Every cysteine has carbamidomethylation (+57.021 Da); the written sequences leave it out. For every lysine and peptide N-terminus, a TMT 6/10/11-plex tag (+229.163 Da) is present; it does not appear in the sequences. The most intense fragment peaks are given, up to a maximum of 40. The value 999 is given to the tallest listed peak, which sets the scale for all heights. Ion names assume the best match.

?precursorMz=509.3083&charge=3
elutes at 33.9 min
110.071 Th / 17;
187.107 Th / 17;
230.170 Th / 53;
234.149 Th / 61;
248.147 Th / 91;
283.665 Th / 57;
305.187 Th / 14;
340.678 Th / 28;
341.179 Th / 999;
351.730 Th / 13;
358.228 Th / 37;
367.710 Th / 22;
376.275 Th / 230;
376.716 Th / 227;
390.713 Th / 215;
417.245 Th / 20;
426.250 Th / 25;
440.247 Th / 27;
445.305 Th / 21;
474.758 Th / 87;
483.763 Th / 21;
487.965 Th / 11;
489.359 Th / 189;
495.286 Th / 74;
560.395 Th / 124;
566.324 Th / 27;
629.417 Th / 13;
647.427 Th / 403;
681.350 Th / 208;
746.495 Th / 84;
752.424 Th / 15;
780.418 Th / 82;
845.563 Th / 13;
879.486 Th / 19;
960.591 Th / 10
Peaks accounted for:
| m/z | ion |
|---|---|
| 376.28 | y1 +K |
| 489.36 | y2 +I |
| 560.40 | y3 +A |
| 647.43 | y4 +S |
| 746.50 | y5 +V |
| 845.56 | y6 +V |
| 960.59 | y7 +D |
| 358.23 | b1 +Q |
| 495.29 | b2 +H |
| 248.15 | b2²⁺ |
| 566.32 | b3 +A |
| 283.67 | b3²⁺ |
| 681.35 | b4 +D |
| 341.18 | b4²⁺ |
| 780.42 | b5 +V |
| 390.71 | b5²⁺ |
| 879.49 | b6 +V |
| 440.25 | b6²⁺ |
| 483.76 | b7²⁺ +S |
| 629.42 | y4-H2O |
| 474.76 | b7-H2O²⁺ |
| 752.42 | a5 |
| 187.11 | internal VS |
| 110.07 | imm(H) |
| 230.17 | intact tag |
Proposed peptides: {"QHADVVSAIK": 0.99}
Modified residues: only the fixed ones; Molecular formula: C62[13C]8H118N16[15N]2O19; Error: +0.1 ppm; Explained intensity: 88%; Bond coverage: 9 of 9; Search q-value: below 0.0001; Protein match: Na(+)/H(+) exchange regulatory cofactor NHE-RF (SLC9A3R1, A0ABI8AF27); Protein positions: 218-227; Species: Felis catus; Neutral mass: 1524.903 Da; Residues the ladder does not order: none

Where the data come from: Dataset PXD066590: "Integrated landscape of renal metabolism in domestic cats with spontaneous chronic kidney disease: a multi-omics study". Source species: Felis catus. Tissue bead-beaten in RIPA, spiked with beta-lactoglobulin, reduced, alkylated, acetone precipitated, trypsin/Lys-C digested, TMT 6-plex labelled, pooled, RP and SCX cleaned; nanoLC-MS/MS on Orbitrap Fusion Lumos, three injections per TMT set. Experimental condition: material: kidney cortex. Digestion was done with trypsin. The instrument used was Orbitrap Fusion Lumos.